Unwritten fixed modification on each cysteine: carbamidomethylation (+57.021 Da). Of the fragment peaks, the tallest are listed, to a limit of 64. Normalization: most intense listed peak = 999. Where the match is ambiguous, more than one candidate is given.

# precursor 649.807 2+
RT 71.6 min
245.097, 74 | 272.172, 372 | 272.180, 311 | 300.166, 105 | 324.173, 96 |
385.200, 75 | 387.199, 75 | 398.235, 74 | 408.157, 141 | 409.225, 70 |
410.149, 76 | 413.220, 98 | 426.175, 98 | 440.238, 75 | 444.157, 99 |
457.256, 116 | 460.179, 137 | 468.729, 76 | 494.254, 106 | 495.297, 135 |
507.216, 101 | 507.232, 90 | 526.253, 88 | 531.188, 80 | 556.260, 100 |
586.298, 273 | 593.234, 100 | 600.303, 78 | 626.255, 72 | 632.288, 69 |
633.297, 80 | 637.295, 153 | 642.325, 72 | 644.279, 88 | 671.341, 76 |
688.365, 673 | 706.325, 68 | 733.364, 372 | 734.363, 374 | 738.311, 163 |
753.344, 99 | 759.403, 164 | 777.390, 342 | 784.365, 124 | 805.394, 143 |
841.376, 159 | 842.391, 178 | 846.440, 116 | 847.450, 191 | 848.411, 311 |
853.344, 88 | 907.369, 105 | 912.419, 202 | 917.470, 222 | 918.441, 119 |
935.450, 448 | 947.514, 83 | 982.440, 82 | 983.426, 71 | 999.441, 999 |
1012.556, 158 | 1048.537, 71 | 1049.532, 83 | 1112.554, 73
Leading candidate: WLSAGFDM[Oxidation]IDK [confident]
Modified residues: oxidation on M8
Elemental formula: C59H87N13O18S
Explained intensity: 31%
Cleavages seen: 5 of 10
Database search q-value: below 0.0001
From protein: Pentatricopeptide repeat-containing protein 8, mitochondrial (ppr8, O94615)
Residues whose order the peaks leave open: W1-L2, D7-K11
Matched peaks: [(637.30, "y5"), (784.37, "y6"), (841.38, "y7"), (912.42, "y8"), (999.44, "y9"), (300.17, "b2"), (387.20, "b3"), (848.41, "y8-CH4SO"), (935.45, "y9-CH4SO"), (1048.54, "y10-CH4SO"), (440.24, "b4-H2O"), (272.17, "a2"), (1049.53, "y10-CH4SO isotope")]

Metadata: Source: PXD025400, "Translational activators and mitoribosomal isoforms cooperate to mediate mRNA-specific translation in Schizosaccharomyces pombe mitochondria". The sample analysed here came from Schizosaccharomyces pombe 927. Sample conditions: material: mitochondria; extract: anti-cMyc immunoprecipitate. Digestion enzyme: trypsin. The mass spectrometer was timsTOF Pro.